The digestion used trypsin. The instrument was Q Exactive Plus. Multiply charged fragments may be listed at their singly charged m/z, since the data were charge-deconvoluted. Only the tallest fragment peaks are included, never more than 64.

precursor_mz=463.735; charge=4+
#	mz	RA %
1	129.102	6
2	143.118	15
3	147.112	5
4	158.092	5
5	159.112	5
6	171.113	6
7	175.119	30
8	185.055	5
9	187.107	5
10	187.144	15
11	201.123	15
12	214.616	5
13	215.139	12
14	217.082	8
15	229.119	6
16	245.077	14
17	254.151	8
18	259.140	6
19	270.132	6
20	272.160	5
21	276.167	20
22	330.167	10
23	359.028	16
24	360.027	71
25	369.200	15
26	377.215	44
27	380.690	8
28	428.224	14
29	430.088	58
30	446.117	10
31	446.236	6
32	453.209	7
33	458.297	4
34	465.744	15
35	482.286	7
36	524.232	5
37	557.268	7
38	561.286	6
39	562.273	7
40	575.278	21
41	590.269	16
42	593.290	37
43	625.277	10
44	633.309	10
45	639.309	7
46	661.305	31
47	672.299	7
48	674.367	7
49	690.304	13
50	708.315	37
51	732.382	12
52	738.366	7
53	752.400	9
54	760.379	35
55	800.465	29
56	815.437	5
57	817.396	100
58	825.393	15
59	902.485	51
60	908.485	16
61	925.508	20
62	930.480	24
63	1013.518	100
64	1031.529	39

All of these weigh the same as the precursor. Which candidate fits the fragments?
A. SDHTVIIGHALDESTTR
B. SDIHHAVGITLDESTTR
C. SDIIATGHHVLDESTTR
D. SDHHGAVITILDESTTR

Option B. The number of matched b and y ions is 7 for A, 15 for B, 7 for C and 8 for D.

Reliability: 0.99
Annotated peaks:
| m/z | ion |
|---|---|
| 175.119 | y1 |
| 276.167 | y2 |
| 377.215 | y3 |
| 593.290 | y5 |
| 708.315 | y6 |
| 453.209 | b4 |
| 590.269 | b5 |
| 661.305 | b6 |
| 760.379 | b7 |
| 380.690 | b7++ |
| 817.396 | b8 |
| 930.480 | b9 |
| 465.744 | b9++ |
| 1031.529 | b10 |
| 738.366 | b14++ |
| 158.092 | y1-NH3 |
| 259.140 | y2-NH3 |
| 446.236 | y4-H2O |
| 575.278 | y5-H2O |
| 690.304 | y6-H2O |
| 185.055 | b2-H2O |
| 1013.518 | b10-H2O |
| 562.273 | a5 |
| 633.309 | a6 |
| 732.382 | a7 |
| 902.485 | a9 |
| 143.118 | internal AV-CO |
| 171.113 | internal AV |
| 187.144 | internal IT-CO |
| 201.123 | internal DI-CO |
| 215.139 | internal IT |
| 217.082 | internal ES |
| 229.119 | internal DI |
| 245.077 | internal DE |
| 254.151 | internal GIT-H2O |
| 272.160 | internal GIT |
| 330.167 | internal TLD |